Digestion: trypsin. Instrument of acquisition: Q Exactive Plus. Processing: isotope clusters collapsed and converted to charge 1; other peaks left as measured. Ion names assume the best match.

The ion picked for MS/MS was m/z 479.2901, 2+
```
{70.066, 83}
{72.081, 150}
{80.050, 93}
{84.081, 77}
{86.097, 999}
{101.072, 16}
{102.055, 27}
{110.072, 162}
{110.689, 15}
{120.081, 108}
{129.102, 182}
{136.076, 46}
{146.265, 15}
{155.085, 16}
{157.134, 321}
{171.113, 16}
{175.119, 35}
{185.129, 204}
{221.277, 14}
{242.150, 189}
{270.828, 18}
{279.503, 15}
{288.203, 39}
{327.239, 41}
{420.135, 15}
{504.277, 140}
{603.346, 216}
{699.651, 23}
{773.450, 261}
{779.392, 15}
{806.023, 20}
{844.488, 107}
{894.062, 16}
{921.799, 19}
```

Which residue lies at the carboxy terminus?
R (arginine).

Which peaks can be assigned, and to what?
72.081 [Imm-V]; 86.097 [Imm-L/I]; 102.055 [Imm-E]; 157.134 [a2]; 171.113 [int GL]; 175.119 [y1]; 185.129 [b2]; 242.150 [b3]; 288.203 [y2]; 504.277 [y4]; 603.346 [y5]; 773.450 [y7]; 844.488 [y8]

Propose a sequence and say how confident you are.
LAGLVSELR (very high, 99%)